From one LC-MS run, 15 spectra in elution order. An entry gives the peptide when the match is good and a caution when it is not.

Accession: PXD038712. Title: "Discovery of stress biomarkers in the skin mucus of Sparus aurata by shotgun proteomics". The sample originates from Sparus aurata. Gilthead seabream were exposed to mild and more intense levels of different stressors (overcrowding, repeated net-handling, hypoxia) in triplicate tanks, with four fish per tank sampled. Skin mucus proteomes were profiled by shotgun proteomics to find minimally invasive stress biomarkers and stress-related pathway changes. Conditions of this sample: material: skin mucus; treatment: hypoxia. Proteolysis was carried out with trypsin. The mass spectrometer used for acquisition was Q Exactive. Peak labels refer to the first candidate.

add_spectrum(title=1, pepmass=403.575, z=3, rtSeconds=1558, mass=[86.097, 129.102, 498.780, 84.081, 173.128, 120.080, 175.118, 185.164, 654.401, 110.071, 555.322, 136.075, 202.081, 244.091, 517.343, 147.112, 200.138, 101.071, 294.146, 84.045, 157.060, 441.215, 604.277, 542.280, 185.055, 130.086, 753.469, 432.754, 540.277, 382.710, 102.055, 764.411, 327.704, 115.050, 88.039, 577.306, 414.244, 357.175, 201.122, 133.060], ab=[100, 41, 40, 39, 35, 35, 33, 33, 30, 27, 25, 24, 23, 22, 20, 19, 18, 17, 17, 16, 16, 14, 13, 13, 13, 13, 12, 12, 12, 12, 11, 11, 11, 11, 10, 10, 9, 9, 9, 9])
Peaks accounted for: 175.118: y1 +R; 517.343: y4 +TIK; 654.401: y5 +H; 327.704: y5(2+); 753.469: y6 +V; 498.780: y8(2+) +DQ; 555.322: y9(2+) +L; 200.138: y3-NH3(2+); 432.754: y7-NH3(2+); 185.164: a2; 244.091: DQ internal; 357.175: LDQ internal; 84.045: Q-NH3 immonium; 84.081: K-NH3 immonium; 86.097: L/I immonium; 88.039: D immonium; 101.071: Q immonium; 110.071: H immonium
First choice: VLDQVHTIKR
Certainty: 0.99
Source protein: Plakophilin 1 (PKP1, A0A671YI06)
Residues: 36-45
Order not fixed by the main ion series: D3-Q4, T7-K9

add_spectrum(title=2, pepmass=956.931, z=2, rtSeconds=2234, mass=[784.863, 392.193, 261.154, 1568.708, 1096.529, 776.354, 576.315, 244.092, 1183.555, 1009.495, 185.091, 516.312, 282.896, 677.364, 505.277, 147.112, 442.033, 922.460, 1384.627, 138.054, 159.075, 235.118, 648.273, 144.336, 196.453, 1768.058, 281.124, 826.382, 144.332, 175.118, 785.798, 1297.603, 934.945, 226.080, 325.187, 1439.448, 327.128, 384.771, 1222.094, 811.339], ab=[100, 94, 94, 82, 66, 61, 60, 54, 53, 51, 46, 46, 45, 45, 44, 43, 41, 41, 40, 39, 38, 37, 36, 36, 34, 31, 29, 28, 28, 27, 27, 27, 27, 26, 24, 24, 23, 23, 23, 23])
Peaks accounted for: 147.112: y1 +K; 261.154: y2 +N; 392.193: y3 +M; 505.277: y4 +L; 576.315: y5 +A; 677.364: y6 +T; 922.460: y9 +SSA; 1009.495: y10 +S; 1096.529: y11 +S; 1183.555: y12 +S; 1297.603: y13 +N; 1384.627: y14 +S; 1568.708: y16 +PS; 784.863: y16(2+); 244.092: b2 +EN; 776.354: y16-NH3(2+); 826.382: y17-H2O(2+); 226.080: b2-H2O; 327.128: b3-H2O; 159.075: SA internal; 185.091: PS internal
First choice: ENTPSSNSSSSSATALMNK
Certainty: 0.99
Source protein: mRNA decay activator protein ZFP36 (ZFP36L2, A0A671V7L2)
Residues: 96-114
Order not fixed by the main ion series: E1-N2, P4-S5, S11-A13

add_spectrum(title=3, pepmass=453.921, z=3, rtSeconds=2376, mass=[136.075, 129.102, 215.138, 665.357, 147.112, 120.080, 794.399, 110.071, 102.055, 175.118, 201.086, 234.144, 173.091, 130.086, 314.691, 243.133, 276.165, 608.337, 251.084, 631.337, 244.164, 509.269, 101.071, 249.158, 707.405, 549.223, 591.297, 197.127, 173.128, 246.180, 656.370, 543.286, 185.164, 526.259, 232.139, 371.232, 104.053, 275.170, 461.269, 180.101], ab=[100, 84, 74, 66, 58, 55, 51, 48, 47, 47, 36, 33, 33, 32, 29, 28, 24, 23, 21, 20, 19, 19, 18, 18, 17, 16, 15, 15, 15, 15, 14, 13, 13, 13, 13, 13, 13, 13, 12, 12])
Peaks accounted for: 147.112: y1 +K; 234.144: y2 +S; 591.297: y5 +EEV; 543.286: b4; 656.370: b5 +I; 129.102: y1-H2O; 130.086: y1-NH3; 526.259: b4-NH3; 102.055: E immonium
First choice: KREEILEEVSK
Certainty: 0.90
Source protein: RNA-binding protein 47 (RBM47, A0A671X9A6)
Residues: 176-186
Order not fixed by the main ion series: K1-E4, E7-V9

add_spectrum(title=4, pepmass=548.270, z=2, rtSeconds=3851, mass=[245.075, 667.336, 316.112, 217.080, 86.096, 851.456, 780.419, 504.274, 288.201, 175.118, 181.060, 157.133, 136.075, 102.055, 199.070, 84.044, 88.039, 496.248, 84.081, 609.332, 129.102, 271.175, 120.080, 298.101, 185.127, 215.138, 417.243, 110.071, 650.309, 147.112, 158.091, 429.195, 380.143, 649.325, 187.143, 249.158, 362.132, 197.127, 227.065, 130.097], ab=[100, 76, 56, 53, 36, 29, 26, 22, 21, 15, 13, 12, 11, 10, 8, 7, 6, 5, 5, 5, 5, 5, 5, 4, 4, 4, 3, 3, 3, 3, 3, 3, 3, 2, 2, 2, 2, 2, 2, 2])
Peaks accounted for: 175.118: y1 +R; 288.201: y2 +I; 417.243: y3 +E; 504.274: y4 +S; 667.336: y5 +Y; 780.419: y6 +I; 851.456: y7 +A; 245.075: b2 +DE; 316.112: b3 +A; 429.195: b4 +I; 158.091: y1-NH3; 271.175: y2-NH3; 649.325: y5-H2O; 650.309: y5-NH3; 227.065: b2-H2O; 298.101: b3-H2O; 88.039: a1; 217.080: a2; 157.133: AI-CO internal; 185.127: AI internal; 362.132: YSE-H2O internal; 380.143: YSE internal; 84.044: E-H2O immonium; 86.096: L/I immonium; 102.055: E immonium; 136.075: Y immonium
First choice: DEAIYSEIR
Certainty: 0.99
Source protein: Proteasome activator subunit 2 (PSME2, A0A671YD76)
Residues: 156-164
Order not fixed by the main ion series: D1-E2

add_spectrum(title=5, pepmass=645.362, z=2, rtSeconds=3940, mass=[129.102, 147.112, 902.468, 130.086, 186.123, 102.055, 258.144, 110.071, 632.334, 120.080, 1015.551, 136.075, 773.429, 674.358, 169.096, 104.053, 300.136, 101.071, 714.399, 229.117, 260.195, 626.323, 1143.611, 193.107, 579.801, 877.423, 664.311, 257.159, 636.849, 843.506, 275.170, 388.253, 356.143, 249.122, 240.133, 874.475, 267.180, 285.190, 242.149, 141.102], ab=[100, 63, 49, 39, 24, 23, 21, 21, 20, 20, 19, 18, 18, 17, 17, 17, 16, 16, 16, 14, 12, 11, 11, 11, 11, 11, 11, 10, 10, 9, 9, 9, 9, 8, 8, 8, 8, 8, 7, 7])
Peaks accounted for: 147.112: y1 +K; 275.170: y2 +Q; 388.253: y3 +L; 674.358: b5; 773.429: b6 +V; 902.468: b7 +E; 1015.551: b8 +L; 1143.611: b9 +Q; 129.102: y1-H2O; 130.086: y1-NH3; 257.159: y2-H2O; 258.144: y2-NH3; 874.475: a7; 636.849: prec-NH3(2+); 101.071: Q immonium; 102.055: E immonium; 120.080: F immonium
First choice: RQEFLVELQK
Certainty: 0.99
Source protein: Septin (SEPTIN10, A0A671WNI0)
Residues: 351-360
Order not fixed by the main ion series: R1-L5

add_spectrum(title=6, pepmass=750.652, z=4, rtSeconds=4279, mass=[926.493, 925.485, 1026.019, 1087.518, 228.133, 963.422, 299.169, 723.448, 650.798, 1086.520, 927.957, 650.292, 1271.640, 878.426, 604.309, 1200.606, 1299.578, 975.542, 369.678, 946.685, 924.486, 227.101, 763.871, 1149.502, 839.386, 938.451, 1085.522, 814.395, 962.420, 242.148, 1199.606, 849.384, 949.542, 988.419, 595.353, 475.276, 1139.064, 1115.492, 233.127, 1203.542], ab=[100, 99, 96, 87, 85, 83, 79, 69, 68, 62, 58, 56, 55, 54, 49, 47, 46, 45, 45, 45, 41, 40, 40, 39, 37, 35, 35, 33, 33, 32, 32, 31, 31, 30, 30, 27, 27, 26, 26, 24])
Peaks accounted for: 763.871: y13(2+); 814.395: y14(2+) +T; 878.426: y15(2+) +Q; 927.957: y16(2+) +V; 1026.019: y18(2+) +PV; 1139.064: y20(2+) +PE; 595.353: b5; 723.448: b6 +K; 949.542: b8 +PE; 475.276: b8(2+)
First choice: IREPVKPEPVVQTPDRPALSEEEVER
Certainty: 0.90
Source protein: Eukaryotic translation initiation factor 4 gamma 3 (EIF4G3, A0A671YG19)
Residues: 1403-1428
Order not fixed by the main ion series: I1-V5, P7-E8, P9-V10, P14-R26

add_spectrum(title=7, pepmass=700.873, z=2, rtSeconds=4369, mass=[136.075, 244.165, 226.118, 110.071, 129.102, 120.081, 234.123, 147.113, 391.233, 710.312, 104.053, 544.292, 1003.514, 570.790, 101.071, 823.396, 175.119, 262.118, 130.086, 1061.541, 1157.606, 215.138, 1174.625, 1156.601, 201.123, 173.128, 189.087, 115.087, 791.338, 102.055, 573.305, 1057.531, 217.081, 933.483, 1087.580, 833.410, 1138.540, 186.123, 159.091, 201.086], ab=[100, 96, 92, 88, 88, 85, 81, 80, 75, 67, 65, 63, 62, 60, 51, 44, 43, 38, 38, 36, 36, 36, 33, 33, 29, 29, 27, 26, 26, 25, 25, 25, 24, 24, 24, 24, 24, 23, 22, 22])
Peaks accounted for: 175.119: y1 +R; 833.410: y7; 1003.514: y9 +GL; 570.790: y10(2+) +H; 101.071: Q immonium; 102.055: E immonium; 110.071: H immonium; 120.081: F immonium
First choice: FLHGLSLESNQR
Certainty: 0.45
Other candidates: FLHGISLESNQR [0.45]

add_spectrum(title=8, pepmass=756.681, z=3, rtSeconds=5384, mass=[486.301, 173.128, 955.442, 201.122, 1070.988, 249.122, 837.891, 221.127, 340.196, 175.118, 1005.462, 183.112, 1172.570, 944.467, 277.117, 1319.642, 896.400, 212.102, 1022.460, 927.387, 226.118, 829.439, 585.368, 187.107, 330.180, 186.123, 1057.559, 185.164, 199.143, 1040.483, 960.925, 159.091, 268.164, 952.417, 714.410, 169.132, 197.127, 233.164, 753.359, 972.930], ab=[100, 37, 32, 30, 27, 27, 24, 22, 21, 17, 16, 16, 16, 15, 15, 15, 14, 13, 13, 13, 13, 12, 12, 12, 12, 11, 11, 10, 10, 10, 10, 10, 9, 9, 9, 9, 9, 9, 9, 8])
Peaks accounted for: 486.301: y4; 585.368: y5 +V; 714.410: y6 +E; 829.439: y7 +D; 944.467: y8 +D; 1172.570: y10 +DL; 1319.642: y11 +F; 753.359: y13(2+) +GE; 896.400: y16(2+) +DGN; 960.925: y17(2+) +E; 201.122: b2 +VT; 952.417: y17-NH3(2+); 183.112: b2-H2O; 330.180: b3-H2O; 173.128: a2; 169.132: VP-CO internal; 197.127: VP internal; 212.102: PN internal; 221.127: TF-CO internal; 249.122: TF internal; 277.117: FE internal; 340.196: PNK internal
First choice: VTFEDGNGEFDLDDEVPNKK
Certainty: 0.99
Source protein: CD2 antigen cytoplasmic tail-binding protein 2 (cd2bp2, A0A671YD74)
Residues: 6-25
Order not fixed by the main ion series: V1-T2, D5-N7, G8-E9, D11-L12, P17-K20

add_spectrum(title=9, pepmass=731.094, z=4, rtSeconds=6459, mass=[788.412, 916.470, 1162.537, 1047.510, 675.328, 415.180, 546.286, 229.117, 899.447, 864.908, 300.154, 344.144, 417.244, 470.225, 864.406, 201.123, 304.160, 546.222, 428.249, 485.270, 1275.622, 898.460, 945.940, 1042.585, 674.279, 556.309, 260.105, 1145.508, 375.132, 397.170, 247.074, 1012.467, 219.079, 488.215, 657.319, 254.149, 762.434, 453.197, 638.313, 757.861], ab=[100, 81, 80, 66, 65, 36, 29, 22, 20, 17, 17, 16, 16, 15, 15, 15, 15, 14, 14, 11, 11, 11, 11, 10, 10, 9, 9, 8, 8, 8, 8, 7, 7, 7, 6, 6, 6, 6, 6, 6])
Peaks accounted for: 428.249: y4; 485.270: y5 +G; 556.309: y6 +A; 864.406: b15(2+); 945.940: b16(2+) +Y; 864.908: b15(2+) iso1
First choice: VFDYNGPREQHGIVDYMSEQAGPPSK
Certainty: 0.60

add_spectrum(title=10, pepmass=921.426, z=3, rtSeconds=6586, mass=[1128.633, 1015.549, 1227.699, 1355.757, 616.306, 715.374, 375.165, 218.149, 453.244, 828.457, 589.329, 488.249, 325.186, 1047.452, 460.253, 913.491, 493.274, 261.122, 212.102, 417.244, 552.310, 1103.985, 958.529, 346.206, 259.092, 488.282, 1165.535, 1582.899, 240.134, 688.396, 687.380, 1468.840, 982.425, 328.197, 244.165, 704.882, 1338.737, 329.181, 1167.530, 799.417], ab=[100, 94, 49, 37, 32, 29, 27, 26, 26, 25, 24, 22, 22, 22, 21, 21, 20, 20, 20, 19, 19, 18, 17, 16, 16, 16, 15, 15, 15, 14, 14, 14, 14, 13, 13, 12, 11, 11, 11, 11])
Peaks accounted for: 218.149: y2 +AK; 346.206: y3 +Q; 493.274: y4 +F; 1165.535: y10; 982.425: y16(2+); 1167.530: y19(2+) +KIE; 799.417: b7; 328.197: y3-H2O; 329.181: y3-NH3
First choice: AVEEKIEWMESHQDAELEDFQAK
Certainty: 0.90
Source protein: Endoplasmic reticulum chaperone BIP (HSPA5, A0A671V0X6)
Residues: 603-625
Order not fixed by the main ion series: A1-E4, K5-E7, W8-Q13, D14-D19, A22-K23
Probable co-eluting peptide: YPNLQVIGGNVVTAAQAK [z=2] - 261.122: b2; 375.165: b3; 417.244: y4; 488.249: b4; 488.282: y5; 589.329: y6; 616.306: b5; 688.396: y7; 715.374: b6; 828.457: b7; 958.529: y10; 1015.549: y11; 1128.633: y12; 1227.699: y13; 1355.757: y14; 1468.840: y15

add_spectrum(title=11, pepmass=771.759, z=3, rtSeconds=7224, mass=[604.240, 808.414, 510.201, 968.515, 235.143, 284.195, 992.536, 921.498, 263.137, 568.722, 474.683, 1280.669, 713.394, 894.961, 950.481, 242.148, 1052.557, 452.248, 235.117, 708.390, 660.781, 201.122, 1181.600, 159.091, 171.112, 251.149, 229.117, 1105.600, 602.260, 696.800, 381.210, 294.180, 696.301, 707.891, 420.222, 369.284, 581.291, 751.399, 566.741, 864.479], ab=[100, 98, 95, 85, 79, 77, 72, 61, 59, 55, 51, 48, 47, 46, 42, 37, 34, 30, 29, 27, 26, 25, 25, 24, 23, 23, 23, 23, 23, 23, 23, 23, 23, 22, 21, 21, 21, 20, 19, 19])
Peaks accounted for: 420.222: y3 +SWK; 713.394: y6 +PPV; 968.515: y9 +PSA; 707.891: y13(2+); 894.961: y17(2+); 171.112: b2 +LG; 284.195: b3 +L; 950.481: y18-NH3(2+); 294.180: PPV internal; 381.210: PPVS internal; 159.091: W immonium; 708.390: y13(2+) iso1
First choice: LGLIQSEASPVLHPSAPPVSWK
Certainty: 0.90
Source protein: Alpha-aminoadipic semialdehyde synthase, mitochondrial (AASS, A0A671V437)
Residues: 809-830
Order not fixed by the main ion series: L1-G2, I4-Q5, S6-S9, P10-H13, P14-A16, P17-V19, S20-K22

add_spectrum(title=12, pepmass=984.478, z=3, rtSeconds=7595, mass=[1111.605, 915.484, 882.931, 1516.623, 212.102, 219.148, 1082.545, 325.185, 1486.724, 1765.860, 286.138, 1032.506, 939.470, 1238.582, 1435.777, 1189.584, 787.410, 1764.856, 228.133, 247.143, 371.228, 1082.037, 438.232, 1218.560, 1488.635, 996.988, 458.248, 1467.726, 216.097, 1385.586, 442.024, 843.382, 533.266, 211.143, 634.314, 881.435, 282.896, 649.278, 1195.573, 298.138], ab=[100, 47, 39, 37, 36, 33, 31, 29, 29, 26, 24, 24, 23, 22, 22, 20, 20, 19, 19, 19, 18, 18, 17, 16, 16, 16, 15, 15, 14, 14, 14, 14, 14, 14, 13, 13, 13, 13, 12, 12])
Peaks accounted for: 533.266: y5; 634.314: y6 +T; 915.484: y9 +PAI; 458.248: y9(2+); 1111.605: y11 +PV; 1435.777: y14 +PNI; 1385.586: b13; 1516.623: b14 +M; 1488.635: a14; 216.097: TGG internal; 286.138: TPS internal; 325.185: PNI internal
First choice: RSEFFETGGSESAMPNIPVPAITPSSSR
Certainty: 0.60

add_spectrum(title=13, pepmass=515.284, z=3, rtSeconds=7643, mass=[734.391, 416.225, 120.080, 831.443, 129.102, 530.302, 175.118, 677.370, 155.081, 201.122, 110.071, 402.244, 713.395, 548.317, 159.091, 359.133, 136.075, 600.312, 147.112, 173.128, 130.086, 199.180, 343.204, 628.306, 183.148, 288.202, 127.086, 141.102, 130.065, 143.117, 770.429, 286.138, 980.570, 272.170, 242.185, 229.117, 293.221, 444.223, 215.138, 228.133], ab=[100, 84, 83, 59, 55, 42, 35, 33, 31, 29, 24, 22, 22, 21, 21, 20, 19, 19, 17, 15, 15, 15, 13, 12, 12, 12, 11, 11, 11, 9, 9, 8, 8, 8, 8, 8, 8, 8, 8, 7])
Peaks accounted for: 175.118: y1 +R; 288.202: y2 +L; 402.244: y3 +N; 530.302: y4 +Q; 677.370: y5 +F; 734.391: y6 +G; 831.443: y7 +P; 416.225: y7(2+); 242.185: b2 +LK; 600.312: b5 +WDG; 713.395: b6 +L; 127.086: PG-CO internal; 155.081: PG internal; 228.133: NL internal; 286.138: DGL internal; 359.133: WDG internal; 120.080: F immonium; 159.091: W immonium
First choice: LKWDGLPGFQNLR
Certainty: 0.99
Source protein: Carboxypeptidase (SCPEP1, A0A671UCM1)
Residues: 373-385
Order not fixed by the main ion series: L1-K2, W3-G5

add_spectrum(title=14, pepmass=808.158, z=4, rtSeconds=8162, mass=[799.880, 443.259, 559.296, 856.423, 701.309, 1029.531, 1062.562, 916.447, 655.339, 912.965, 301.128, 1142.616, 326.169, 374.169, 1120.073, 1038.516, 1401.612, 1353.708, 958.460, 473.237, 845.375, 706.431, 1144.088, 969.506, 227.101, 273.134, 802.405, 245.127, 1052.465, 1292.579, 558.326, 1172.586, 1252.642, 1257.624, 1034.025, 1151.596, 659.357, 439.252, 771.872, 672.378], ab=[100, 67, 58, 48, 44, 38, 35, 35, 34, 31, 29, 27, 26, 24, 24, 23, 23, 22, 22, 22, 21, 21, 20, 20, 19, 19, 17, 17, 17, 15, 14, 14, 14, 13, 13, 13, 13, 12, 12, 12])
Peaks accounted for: 659.357: y5; 799.880: y14(2+); 856.423: y15(2+) +L; 912.965: y16(2+) +L; 969.506: y17(2+) +L; 1034.025: y18(2+) +E; 1120.073: y20(2+) +TA; 1292.579: b12
First choice: VANFASQC[Carbamidomethyl]LTAELLLGQLNSSHTDNDVRR
Certainty: 0.90
Source protein: TGF-beta-activated kinase 1 and MAP3K7-binding protein 1 (TAB1, A0A671W5R9)
Residues: 81-109
Order not fixed by the main ion series: V1-L9, T10-A11, G16-D24, N25-R29
Probable co-eluting peptide: HYNSTLELLTTLYQERDTVK [z=3] - 301.128: b2; 845.375: b7; 958.460: b8; 1038.516: y8; 1151.596: y9; 1172.586: b10; 1252.642: y10

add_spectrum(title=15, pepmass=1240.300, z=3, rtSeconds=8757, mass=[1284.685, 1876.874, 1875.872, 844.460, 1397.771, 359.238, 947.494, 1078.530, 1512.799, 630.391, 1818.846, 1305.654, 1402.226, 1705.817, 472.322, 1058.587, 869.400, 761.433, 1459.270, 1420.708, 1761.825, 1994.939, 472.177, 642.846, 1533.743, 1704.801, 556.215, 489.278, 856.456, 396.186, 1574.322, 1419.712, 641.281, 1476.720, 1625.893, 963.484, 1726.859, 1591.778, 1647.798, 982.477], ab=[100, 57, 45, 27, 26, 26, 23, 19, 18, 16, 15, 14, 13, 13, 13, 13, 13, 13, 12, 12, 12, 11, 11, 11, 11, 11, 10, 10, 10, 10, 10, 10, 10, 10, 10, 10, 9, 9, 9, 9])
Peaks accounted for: 489.278: y4; 844.460: y8; 1058.587: y10 +TI; 1284.685: y12 +PE; 642.846: y12(2+); 1397.771: y13 +L; 1512.799: y14 +D; 1625.893: y15 +L; 1402.226: y25(2+); 869.400: b15(2+); 396.186: b4-H2O; 556.215: b5-H2O
First choice: EIGNC[Carbamidomethyl]TQITNLDLQHNELLDLPETIGNLASINR
Certainty: 0.90
Source protein: Leucine-rich repeat protein SHOC-2 (SHOC2, A0A671VR39)
Residues: 256-288
Order not fixed by the main ion series: E1-I8, T9-H15, N16-L18, P22-E23, T24-I25, G26-A29, S30-R33